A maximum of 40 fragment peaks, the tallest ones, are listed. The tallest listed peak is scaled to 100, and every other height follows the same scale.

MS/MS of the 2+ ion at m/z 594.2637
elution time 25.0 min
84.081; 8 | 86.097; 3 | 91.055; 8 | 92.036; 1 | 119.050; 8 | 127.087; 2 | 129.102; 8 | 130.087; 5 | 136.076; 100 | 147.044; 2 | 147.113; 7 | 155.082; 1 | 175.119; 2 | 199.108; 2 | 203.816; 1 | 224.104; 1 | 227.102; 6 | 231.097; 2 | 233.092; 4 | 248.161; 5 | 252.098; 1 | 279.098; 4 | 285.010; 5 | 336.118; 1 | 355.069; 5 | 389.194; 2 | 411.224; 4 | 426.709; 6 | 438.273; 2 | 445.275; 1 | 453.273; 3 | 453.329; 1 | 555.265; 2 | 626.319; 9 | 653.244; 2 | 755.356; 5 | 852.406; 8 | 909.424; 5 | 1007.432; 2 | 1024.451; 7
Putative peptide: YN(+0.98)GPESQYTK
Reliability: secure
Alternatives: -
PTMs: deamidation on N2
Molecular formula: C52H74N12O20
Calculated monoisotopic mass: 1186.5142 Da
Bonds covered: 8 of 9
Peaks accounted for:
84.081  imm K-NH3
127.087  internal GP-CO
129.102  y1-H2O
130.087  y1-NH3
136.076  imm Y
147.113  y1
155.082  internal GP
199.108  internal PE-CO
227.102  internal PE
248.161  y2
279.098  b2
336.118  b3
411.224  y3
426.709  y7^2
626.319  y5
755.356  y6
852.406  y7
909.424  y8
1007.432  y9-NH3
1024.451  y9

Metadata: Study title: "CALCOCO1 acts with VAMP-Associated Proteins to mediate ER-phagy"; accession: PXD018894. In terms of species, the sample is from Homo sapiens. Sample details: strain: Flp-In T-REx HEK293; material: cell lysate; genotype: stable expression of EGFP-CALCOCO1; treatment: bait: EGFP-CALCOCO1; extract: GFP immunoprecipitate. The protein sample was treated with trypsin for digestion. The measurements used Q Exactive as the mass spectrometer and HCD for fragmentation.